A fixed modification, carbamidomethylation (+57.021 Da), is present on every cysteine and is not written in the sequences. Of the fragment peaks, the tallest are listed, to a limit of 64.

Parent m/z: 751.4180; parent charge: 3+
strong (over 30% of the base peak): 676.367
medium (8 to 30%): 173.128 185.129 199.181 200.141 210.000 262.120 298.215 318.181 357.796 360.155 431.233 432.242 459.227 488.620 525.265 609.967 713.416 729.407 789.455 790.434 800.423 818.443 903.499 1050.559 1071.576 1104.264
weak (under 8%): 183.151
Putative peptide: IALGFTAGSLASIFNIPFDVAK, 90%
Modifications: none
Precursor error: +3.1 ppm
Explained intensity: 68%
Cleavages seen: 8 of 21
Ions assigned: y6 = 676.37, y9 = 1050.56, internal PFD = 360.16, internal PFDV = 459.23, b9-H2O = 800.42, b2 = 185.13, b9 = 818.44, y7 = 789.46, b12-H2O = 1071.58, y8 = 903.50, internal FN = 262.12, y4 = 432.24, b3 = 298.22, y2-H2O = 200.14, internal LGF = 318.18

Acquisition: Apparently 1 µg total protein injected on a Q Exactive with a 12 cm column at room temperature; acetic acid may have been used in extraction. Digested with trypsin. The data were collected using HCD fragmentation.